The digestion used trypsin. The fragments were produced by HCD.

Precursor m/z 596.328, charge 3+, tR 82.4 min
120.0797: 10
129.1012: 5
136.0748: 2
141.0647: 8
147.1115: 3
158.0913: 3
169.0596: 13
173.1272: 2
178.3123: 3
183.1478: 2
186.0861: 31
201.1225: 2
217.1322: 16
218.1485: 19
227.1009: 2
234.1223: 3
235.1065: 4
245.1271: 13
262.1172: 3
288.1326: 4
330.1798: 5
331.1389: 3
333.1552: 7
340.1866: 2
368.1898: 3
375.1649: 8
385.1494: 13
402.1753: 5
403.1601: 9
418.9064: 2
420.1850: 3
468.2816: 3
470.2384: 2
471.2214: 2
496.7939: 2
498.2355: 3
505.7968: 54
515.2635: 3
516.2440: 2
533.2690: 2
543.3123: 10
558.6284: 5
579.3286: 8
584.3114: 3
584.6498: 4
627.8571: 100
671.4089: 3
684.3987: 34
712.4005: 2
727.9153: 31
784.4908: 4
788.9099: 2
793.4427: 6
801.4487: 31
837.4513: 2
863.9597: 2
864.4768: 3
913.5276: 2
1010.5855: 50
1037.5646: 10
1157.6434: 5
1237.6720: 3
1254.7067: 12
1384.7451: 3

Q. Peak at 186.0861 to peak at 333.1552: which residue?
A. Here the gap is 147.0691, a match for phenylalanine (F) with its residue mass of 147.0684.

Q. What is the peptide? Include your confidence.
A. ANFSLPFPELKPIDAK 99%

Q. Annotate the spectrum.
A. y11^2+ = 627.8571, y9^2+ = 505.7968, y9 = 1010.5855, y12^2+ = 684.3987, b13^2+ = 727.9153, y14^2+ = 801.4487, b2 = 186.0861, y2 = 218.1485, int. PF-CO = 217.1322, int. PF = 245.1271, b2-NH3 = 169.0596, y11 = 1254.7067, immonium F = 120.0797, y5 = 543.3123, b4-NH3 = 403.1601, y10^2+ = 579.3286, b3 = 333.1552, b4-H2O = 402.1753, y10 = 1157.6434, y1-H2O = 129.1012, y7 = 784.4908, int. FS = 235.1065, int. NF-CO = 234.1223, y6 = 671.4089, b4 = 420.1850, y11-NH3 = 1237.6720, y1 = 147.1115, int. PELK = 468.2816, int. NF = 262.1172, a2 = 158.0913, b5-H2O = 515.2635, b5-NH3 = 516.2440, b5 = 533.2690, int. PEL = 340.1866, int. PFPELK = 712.4005, y8 = 913.5276, y2-NH3 = 201.1225, int. PE = 227.1009, y9-H2O^2+ = 496.7939, int. PFPE = 471.2214

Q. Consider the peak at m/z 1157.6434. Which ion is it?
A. That's y10 at m/z 1157.6434, in other words the last 10 residues (FPELKPIDAK), charge 1+.

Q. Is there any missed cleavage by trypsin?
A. No, none.

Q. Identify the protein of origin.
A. Fatty acid synthase subunit alpha (FAS1, A0A2Z6EZ44, Rhodotorula toruloides), residues 2040 to 2055 (not unique: other genes encoding it, 2).